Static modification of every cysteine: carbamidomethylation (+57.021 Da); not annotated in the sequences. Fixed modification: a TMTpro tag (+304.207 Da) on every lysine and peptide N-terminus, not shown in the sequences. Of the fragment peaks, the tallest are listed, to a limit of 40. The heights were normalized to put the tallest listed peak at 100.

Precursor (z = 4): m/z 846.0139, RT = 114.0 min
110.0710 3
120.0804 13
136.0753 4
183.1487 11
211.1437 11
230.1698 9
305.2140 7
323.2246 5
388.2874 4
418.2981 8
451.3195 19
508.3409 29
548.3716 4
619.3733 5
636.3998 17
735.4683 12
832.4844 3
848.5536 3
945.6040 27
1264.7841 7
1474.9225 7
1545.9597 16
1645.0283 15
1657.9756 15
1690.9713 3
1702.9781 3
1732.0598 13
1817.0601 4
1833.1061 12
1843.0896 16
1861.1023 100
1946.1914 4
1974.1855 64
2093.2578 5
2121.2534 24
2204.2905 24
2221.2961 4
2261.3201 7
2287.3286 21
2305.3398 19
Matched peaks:
y1 +K 451.3195
y2 +G 508.3409
y3 +Q 636.3998
y4 +V 735.4683
y5 +I 848.5536
y6 +P 945.6040
b4 832.4844
b5 +K 1264.7841
b7 +PI 1474.9225
b8 +A 1545.9597
b9 +V 1645.0283
b10 +S 1732.0598
b11 +E 1861.1023
b12 +L 1974.1855
b13 +F 2121.2534
y3-17 619.3733
b11-18 1843.0896
b14-18 2204.2905
b15-18 2305.3398
a11 1833.1061
a12 1946.1914
a13 2093.2578
internal PI-28 183.1487
internal PI 211.1437
imm F 120.0804
cleaved tag 305.2140
Candidate: REIEKPIAVSELFTTLPIVQGK
P(correct): 0.99
Runners-up: n/a
Modifications: only the fixed ones | Elemental formula: C137[13C]21H265N31[15N]6O42 | Error: +0.0 ppm | Share of listed intensity explained: 83% | Cleavages seen: 15 of 21 | Organism: Mus musculus

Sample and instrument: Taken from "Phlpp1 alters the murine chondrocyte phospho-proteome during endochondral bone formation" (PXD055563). Sample: Mus musculus. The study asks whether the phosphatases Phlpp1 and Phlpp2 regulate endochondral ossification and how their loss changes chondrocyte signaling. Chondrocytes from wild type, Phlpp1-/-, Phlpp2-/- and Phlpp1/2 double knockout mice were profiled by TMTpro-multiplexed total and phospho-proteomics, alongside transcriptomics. The sample: material: chondrocytes; extract: total protein (unenriched); fraction: 07. The proteins had been digested by trypsin. MS instrument: Orbitrap Fusion Lumos.